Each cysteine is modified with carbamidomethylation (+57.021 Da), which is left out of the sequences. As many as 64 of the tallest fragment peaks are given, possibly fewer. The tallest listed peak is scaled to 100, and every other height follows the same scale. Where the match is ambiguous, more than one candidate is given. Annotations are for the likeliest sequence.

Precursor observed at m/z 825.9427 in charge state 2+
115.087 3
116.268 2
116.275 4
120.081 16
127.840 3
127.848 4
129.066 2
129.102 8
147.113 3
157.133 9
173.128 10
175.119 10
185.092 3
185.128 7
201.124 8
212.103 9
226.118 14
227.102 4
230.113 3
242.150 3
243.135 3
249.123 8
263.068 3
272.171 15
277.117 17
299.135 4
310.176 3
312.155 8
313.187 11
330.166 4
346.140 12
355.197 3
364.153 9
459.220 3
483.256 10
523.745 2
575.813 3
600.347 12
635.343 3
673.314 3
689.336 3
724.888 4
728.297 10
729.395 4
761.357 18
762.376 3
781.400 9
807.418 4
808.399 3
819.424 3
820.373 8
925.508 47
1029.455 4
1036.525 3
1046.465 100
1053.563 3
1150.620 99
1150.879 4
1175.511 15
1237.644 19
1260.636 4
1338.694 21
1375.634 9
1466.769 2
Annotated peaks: 1150.620 (y11), 925.508 (y9), 1338.694 (y13), 1237.644 (y12), 272.171 (y2), 226.118 (int(PQ)), 600.347 (y6), 313.187 (b3), 483.256 (b5-H2O), 175.119 (y1), 212.103 (int(QT-H2O)), 157.133 (a2), 185.128 (b2), 729.395 (y7), 724.888 (y14-H2O^2), 575.813 (y11^2), 230.113 (int(QT)), 242.150 (int(LQ)), 185.092 (int(SP)), 1036.525 (y10-NH3), 1053.563 (y10), 1466.769 (y14)
What it could be:
  ALQTSPQPVEGTGLPR | confident
Chemical formula: C71H119N21O24 | Calculated monoisotopic mass: 1649.8737 Da | Precursor error: -1.7 ppm | Backbone bonds with an ion: 10 of 15 | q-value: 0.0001 | From protein: Inositol hexakisphosphate and diphosphoinositol-pentakisphosphate kinase 1 (Ppip5k1, A2ARP1) | Organism: Mus musculus | Order not fixed by the main ion series: A1-L2, P8-V9, G11-L14
Likely co-fragmented peptide: FESLEPEMNNQASR/2 at m/z 826.37, with 277.117 (b2), 689.336 (y6), 820.373 (y7), 1046.465 (y9), 1175.511 (y10)

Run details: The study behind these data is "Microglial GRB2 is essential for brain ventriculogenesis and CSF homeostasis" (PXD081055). The sample under study is from Mus musculus. Conditions of this sample: material: whole brain; genotype: wild type (Grb2 fl/fl control). The digestion used trypsin. The mass spectrometer used was Q Exactive Plus, with HCD as the fragmentation method.